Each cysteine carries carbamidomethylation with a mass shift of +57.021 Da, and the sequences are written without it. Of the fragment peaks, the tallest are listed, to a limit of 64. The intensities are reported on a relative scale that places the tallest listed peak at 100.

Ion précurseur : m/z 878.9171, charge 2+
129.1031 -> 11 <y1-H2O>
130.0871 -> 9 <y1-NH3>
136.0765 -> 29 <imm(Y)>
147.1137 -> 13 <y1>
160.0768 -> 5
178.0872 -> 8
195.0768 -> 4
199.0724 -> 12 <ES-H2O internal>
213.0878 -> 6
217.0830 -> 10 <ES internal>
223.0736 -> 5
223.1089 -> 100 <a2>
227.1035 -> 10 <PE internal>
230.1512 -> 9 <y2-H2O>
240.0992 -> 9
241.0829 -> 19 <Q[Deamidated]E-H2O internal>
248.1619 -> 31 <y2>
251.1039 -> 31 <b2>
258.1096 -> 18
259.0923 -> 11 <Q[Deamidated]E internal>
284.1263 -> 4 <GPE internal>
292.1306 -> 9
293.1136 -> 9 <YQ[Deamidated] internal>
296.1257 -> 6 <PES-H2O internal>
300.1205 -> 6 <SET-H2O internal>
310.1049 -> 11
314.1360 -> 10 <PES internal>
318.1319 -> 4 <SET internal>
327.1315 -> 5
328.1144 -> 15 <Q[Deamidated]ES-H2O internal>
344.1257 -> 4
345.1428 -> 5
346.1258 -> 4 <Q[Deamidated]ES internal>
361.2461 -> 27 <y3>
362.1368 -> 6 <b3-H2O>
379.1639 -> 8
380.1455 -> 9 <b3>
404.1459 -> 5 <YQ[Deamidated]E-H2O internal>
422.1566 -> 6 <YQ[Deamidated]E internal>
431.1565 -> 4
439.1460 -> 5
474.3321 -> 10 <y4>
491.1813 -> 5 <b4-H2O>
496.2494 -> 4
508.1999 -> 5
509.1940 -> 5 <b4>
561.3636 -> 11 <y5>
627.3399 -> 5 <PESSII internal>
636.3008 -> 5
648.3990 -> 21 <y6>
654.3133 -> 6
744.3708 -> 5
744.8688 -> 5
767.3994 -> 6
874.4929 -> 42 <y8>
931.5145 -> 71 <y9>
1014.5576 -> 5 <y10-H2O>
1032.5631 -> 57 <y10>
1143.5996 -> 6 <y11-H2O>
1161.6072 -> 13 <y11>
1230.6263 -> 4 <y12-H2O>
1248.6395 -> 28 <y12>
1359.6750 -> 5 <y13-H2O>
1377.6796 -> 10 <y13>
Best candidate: SYQ[Deamidated]ESETGPESSIITK
Conf.: highly likely, 85%
Also possible: SYQESETGPESSIITK with an M+1 precursor, less likely, 10%
Modified residues: deamidation on Q3 | Precursor error: +8.3 ppm | Matched intensity: 83% | Bond coverage: 13 of 15 | Protein: P2X purinoceptor 2 (P2RX2, Q9UBL9) | Residues: 66-81 | Species: Homo sapiens | Order taken from the database: S1-Y2, P9-E10

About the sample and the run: The sample material stems from Homo sapiens. Protease for the digest: trypsin. Fragmentation technique: HCD.